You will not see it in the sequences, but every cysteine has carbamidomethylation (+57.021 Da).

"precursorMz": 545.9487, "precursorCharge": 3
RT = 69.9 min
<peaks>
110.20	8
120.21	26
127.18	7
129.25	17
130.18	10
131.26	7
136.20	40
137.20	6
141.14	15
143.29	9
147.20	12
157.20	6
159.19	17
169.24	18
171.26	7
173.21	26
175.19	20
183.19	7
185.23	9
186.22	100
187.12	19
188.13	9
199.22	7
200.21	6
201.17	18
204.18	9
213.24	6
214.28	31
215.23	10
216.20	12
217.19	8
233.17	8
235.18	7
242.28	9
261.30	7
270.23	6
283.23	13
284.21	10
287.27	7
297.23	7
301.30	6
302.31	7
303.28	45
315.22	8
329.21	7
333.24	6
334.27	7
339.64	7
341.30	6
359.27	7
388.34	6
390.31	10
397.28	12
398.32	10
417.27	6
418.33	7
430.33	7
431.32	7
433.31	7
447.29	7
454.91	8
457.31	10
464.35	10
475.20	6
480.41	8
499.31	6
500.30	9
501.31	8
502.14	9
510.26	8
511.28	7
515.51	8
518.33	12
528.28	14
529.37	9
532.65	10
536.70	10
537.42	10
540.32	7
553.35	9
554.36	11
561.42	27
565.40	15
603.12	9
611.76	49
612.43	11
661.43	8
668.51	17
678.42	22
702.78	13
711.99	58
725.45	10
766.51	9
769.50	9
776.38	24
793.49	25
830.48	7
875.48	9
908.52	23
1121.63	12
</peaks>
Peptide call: NVSLTGGVDN[+0.9840]LFDKR
Probability correct: 99%
Other contenders: -
Formula: C70H114N20O25
Calculated mass: 1634.8264 Da
Intensity explained: 42%
Annotated peaks:
- 186.22: a2
- 711.99: y13^2
- 611.76: y11^2
- 303.28: y2
- 214.28: b2
- 561.42: y10^2
- 120.21: immonium F
- 793.49: y6
- 908.52: y7
- 678.42: y5
- 175.19: y1
- 668.51: y12^2
- 565.40: y4
- 283.23: b3-H2O or y4^2
- 397.28: b4-NH3 or y6^2
- 1121.63: y10
- 554.36: b6-H2O
- 454.91: y7^2
- 315.22: b7^2
- 661.43: y5-NH3
- 418.33: y3
- 157.20: y1-H2O
- 301.30: b3

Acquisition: Conditions of this sample: organism: Salmonella enterica serovar Typhimurium; material: cells; medium: M9CA medium with glucose. Digestion of the proteins employed trypsin. Spectrometer: Orbitrap Fusion Lumos. Fragment m/z values are accurate only to about 0.5.